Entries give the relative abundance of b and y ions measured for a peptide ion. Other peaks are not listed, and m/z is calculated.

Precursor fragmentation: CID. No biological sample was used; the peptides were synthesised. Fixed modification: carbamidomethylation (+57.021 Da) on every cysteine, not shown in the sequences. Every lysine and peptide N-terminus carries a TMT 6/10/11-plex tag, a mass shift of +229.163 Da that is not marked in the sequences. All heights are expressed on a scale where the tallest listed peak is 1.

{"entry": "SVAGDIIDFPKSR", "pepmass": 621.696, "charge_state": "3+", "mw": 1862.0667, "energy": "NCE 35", "peakList": [[317.202, 0.010, "b1+"], [358.734, 0.050, "y4++"], [416.271, 0.020, "b2+"], [432.269, 1.000, "y5++"], [487.308, 0.020, "b3+"], [489.782, 0.010, "y6++"], [544.329, 0.010, "b4+"], [546.324, 0.010, "y7++"], [602.866, 0.260, "y8++"], [659.356, 0.270, "b5+"], [660.380, 0.090, "y9++"], [688.890, 0.010, "y10++"], [716.462, 0.040, "y4+"], [724.409, 0.020, "y11++"], [772.440, 0.050, "b6+"], [773.943, 0.030, "y12++"], [801.469, 0.010, "b11++"], [844.985, 0.020, "b12++"], [863.530, 0.020, "y5+"], [885.524, 0.020, "b7+"], [978.557, 0.010, "y6+"], [1000.551, 0.360, "b8+"]]}

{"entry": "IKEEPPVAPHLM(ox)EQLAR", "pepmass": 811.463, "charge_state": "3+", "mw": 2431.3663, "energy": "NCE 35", "peakList": [[415.281, 0.182, "b3++"], [479.802, 0.909, "b4++"], [507.263, 0.182, "y8++"], [528.329, 0.273, "b5++"], [555.790, 0.455, "y9++"], [576.855, 0.091, "b6++"], [591.308, 0.091, "y10++"], [626.389, 0.364, "b7++"], [661.908, 1.000, "b8++"], [710.434, 0.091, "b9++"], [737.895, 0.909, "y13++"], [763.377, 0.091, "y6+"], [778.964, 0.545, "b10++"], [802.417, 0.273, "y14++"], [835.506, 0.091, "b11++"], [876.461, 0.182, "y7+"], [958.597, 0.727, "b4+"], [1110.572, 0.364, "y9+"], [1129.635, 0.091, "b16++"], [1181.609, 0.091, "y10+"], [1251.771, 0.091, "b7+"], [1322.808, 0.273, "b8+"], [1474.783, 0.091, "y13+"]]}

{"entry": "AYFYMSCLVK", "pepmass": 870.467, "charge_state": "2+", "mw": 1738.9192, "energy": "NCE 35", "peakList": [[301.207, 0.310, "b1+"], [376.276, 1.000, "y1+"], [464.271, 0.690, "b2+"], [475.344, 0.400, "y2+"], [565.301, 0.020, "y7++"], [588.428, 0.260, "y3+"], [611.339, 0.840, "b3+"], [638.835, 0.010, "y8++"], [720.367, 0.020, "y9++"], [748.459, 0.370, "y4+"], [774.402, 0.860, "b4+"], [835.491, 1.000, "y5+"], [905.443, 0.520, "b5+"], [966.531, 0.780, "y6+"], [992.475, 0.280, "b6+"], [1129.595, 0.950, "y7+"], [1152.506, 0.270, "b7+"], [1265.590, 0.490, "b8+"], [1276.663, 0.660, "y8+"], [1364.658, 0.840, "b9+"], [1439.726, 0.600, "y9+"]]}

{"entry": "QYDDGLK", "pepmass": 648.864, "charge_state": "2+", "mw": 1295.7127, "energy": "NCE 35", "peakList": [[358.229, 0.150, "b1+"], [376.276, 0.200, "y1+"], [489.360, 0.030, "y2+"], [521.292, 0.080, "b2+"], [546.381, 1.000, "y3+"], [636.319, 0.480, "b3+"], [661.408, 0.400, "y4+"], [751.346, 0.890, "b4+"], [776.435, 0.110, "y5+"], [808.367, 0.050, "b5+"], [921.452, 0.100, "b6+"], [939.498, 0.260, "y6+"]]}

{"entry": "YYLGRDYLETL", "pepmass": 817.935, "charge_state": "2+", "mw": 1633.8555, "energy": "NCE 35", "peakList": [[393.234, 0.120, "b1+"], [441.755, 0.060, "b5++"], [499.269, 0.470, "b6++"], [556.297, 0.120, "b2+"], [580.801, 0.090, "b7++"], [637.343, 0.210, "b8++"], [638.340, 0.030, "y5+"], [669.381, 0.130, "b3+"], [701.864, 1.000, "b9++"], [726.402, 0.040, "b4+"], [752.388, 0.460, "b10++"], [753.367, 0.210, "y6+"], [882.503, 0.020, "b5+"], [909.468, 0.020, "y7+"], [966.489, 0.120, "y8+"], [997.530, 0.100, "b6+"], [1079.573, 0.100, "y9+"], [1160.594, 0.030, "b7+"], [1242.636, 0.180, "y10+"], [1273.678, 0.060, "b8+"], [1402.720, 0.080, "b9+"]]}

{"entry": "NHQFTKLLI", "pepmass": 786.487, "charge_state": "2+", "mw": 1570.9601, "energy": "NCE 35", "peakList": [[344.213, 0.120, "b1+"], [429.227, 0.010, "b5++"], [481.272, 0.100, "b2+"], [482.326, 0.010, "y6++"], [607.856, 0.510, "b6++"], [609.331, 0.150, "b3+"], [614.884, 0.040, "y8++"], [664.398, 1.000, "b7++"], [715.528, 0.080, "y4+"], [720.940, 0.920, "b8++"], [756.399, 0.210, "b4+"], [816.576, 0.100, "y5+"], [857.447, 0.050, "b5+"], [963.644, 0.180, "y6+"], [1091.703, 0.130, "y7+"], [1228.761, 0.140, "y8+"]]}

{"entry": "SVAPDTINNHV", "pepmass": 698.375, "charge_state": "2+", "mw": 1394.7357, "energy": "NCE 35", "peakList": [[255.145, 0.110, "y2+"], [317.202, 0.100, "b1+"], [349.185, 0.030, "y6++"], [369.188, 0.030, "y3+"], [416.271, 0.200, "b2+"], [455.225, 0.040, "y8++"], [483.231, 0.150, "y4+"], [487.308, 0.350, "b3+"], [490.743, 0.020, "y9++"], [540.278, 0.050, "y10++"], [584.361, 0.040, "b4+"], [596.315, 0.060, "y5+"], [639.836, 1.000, "b10++"], [800.435, 0.110, "b6+"], [812.390, 0.020, "y7+"], [909.442, 0.170, "y8+"], [913.519, 0.250, "b7+"], [980.480, 0.070, "y9+"], [1027.562, 0.190, "b8+"], [1079.548, 0.020, "y10+"], [1141.605, 0.390, "b9+"]]}

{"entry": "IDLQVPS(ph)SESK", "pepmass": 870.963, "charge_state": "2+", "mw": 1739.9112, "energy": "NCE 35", "peakList": [[343.254, 0.070, "b1+"], [376.276, 0.180, "y1+"], [458.281, 0.320, "b2+"], [463.308, 0.110, "y2+"], [472.220, 0.030, "y6++"], [571.365, 0.100, "b3+"], [585.784, 0.010, "y8++"], [592.350, 0.030, "y3+"], [642.326, 0.060, "y9++"], [679.382, 0.170, "y4+"], [699.424, 0.340, "b4+"], [798.492, 1.000, "b5+"], [846.381, 0.300, "y5+"], [895.545, 0.020, "b6+"], [943.434, 0.250, "y6+"], [1042.502, 0.040, "y7+"], [1062.543, 0.010, "b7+"], [1149.575, 0.010, "b8+"], [1278.618, 0.030, "b9+"], [1283.645, 0.090, "y9+"], [1365.650, 0.050, "b10+"], [1398.672, 0.030, "y10+"]]}

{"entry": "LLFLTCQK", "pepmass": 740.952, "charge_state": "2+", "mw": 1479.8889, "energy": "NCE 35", "peakList": [[343.254, 0.590, "b1+"], [376.276, 0.220, "y1+"], [456.338, 0.720, "b2+"], [504.334, 0.210, "y2+"], [569.828, 0.060, "y7++"], [603.407, 0.810, "b3+"], [664.365, 0.470, "y3+"], [716.491, 0.610, "b4+"], [765.413, 0.910, "y4+"], [817.539, 0.260, "b5+"], [878.497, 0.790, "y5+"], [977.569, 0.070, "b6+"], [1025.565, 1.000, "y6+"], [1105.628, 0.130, "b7+"], [1138.649, 0.760, "y7+"]]}

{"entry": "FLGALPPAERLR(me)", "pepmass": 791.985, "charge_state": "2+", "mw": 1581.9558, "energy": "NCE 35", "peakList": [[302.219, 0.010, "y2+"], [377.239, 0.150, "b1+"], [378.230, 0.020, "y6++"], [426.756, 0.020, "y7++"], [458.320, 0.070, "y3+"], [483.298, 0.010, "y8++"], [490.323, 0.100, "b2+"], [518.817, 0.010, "y9++"], [547.344, 0.110, "b3+"], [587.362, 0.010, "y4+"], [603.870, 0.010, "y11++"], [618.381, 0.360, "b4+"], [641.379, 0.110, "b10++"], [658.399, 0.030, "y5+"], [697.922, 0.070, "b11++"], [731.465, 0.590, "b5+"], [755.452, 1.000, "y6+"], [828.518, 0.020, "b6+"], [852.505, 0.450, "y7+"], [965.589, 0.070, "y8+"], [996.608, 0.010, "b8+"], [1036.626, 0.050, "y9+"], [1093.648, 0.110, "y10+"], [1125.651, 0.070, "b9+"], [1206.732, 0.080, "y11+"], [1281.752, 0.040, "b10+"], [1394.836, 0.070, "b11+"]]}

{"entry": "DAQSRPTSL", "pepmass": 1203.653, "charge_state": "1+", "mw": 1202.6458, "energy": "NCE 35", "peakList": [[417.234, 0.010, "y4+"], [544.293, 0.030, "b3+"], [631.325, 0.020, "b4+"], [660.367, 0.010, "y6+"], [787.426, 0.090, "b5+"], [788.426, 0.020, "y7+"], [859.463, 1.000, "y8+"], [1072.558, 0.030, "b8+"]]}

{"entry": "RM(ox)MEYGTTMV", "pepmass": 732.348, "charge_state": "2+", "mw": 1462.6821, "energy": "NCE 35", "peakList": [[249.127, 0.060, "y2+"], [350.174, 0.030, "y3+"], [386.271, 0.060, "b1+"], [451.222, 0.010, "y4+"], [478.730, 0.040, "b5++"], [507.241, 0.050, "b6++"], [508.244, 0.020, "y5+"], [533.307, 0.010, "b2+"], [557.765, 0.220, "b7++"], [608.289, 1.000, "b8++"], [664.347, 0.360, "b3+"], [671.307, 0.170, "y6+"], [673.809, 0.780, "b9++"], [793.390, 0.150, "b4+"], [956.453, 0.070, "b5+"], [1013.475, 0.050, "b6+"], [1114.522, 0.090, "b7+"], [1215.570, 0.130, "b8+"], [1346.610, 0.020, "b9+"]]}